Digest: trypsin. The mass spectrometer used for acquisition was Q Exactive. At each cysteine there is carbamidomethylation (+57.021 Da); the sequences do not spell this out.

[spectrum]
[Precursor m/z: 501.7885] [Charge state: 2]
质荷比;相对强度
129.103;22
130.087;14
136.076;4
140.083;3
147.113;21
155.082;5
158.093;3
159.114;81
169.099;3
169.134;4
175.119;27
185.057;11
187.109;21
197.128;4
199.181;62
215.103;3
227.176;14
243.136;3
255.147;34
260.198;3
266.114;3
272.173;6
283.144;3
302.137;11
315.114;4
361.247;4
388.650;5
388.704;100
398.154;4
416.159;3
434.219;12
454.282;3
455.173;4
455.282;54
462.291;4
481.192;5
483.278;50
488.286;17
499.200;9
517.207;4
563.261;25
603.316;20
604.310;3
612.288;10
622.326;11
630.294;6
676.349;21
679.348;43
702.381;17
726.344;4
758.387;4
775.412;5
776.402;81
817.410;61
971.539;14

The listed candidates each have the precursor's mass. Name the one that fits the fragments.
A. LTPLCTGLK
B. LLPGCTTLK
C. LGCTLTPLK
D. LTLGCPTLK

Candidate B, LLPGCTTLK. Tally of matched b and y ions: 2 for A, 9 for B, 2 for C and 3 for D.

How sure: 99%
Ion assignments: 129.103 = y1-H2O | 130.087 = y1-NH3 | 147.113 = y1 | 199.181 = a2 | 227.176 = b2 | 260.198 = y2 | 315.114 = int. PGC | 361.247 = y3 | 388.704 = y7^2 | 416.159 = int. PGCT | 462.291 = y4 | 517.207 = int. PGCTT | 604.310 = y5-H2O | 622.326 = y5 | 630.294 = int. PGCTTL | 679.348 = y6 | 758.387 = y7-H2O | 776.402 = y7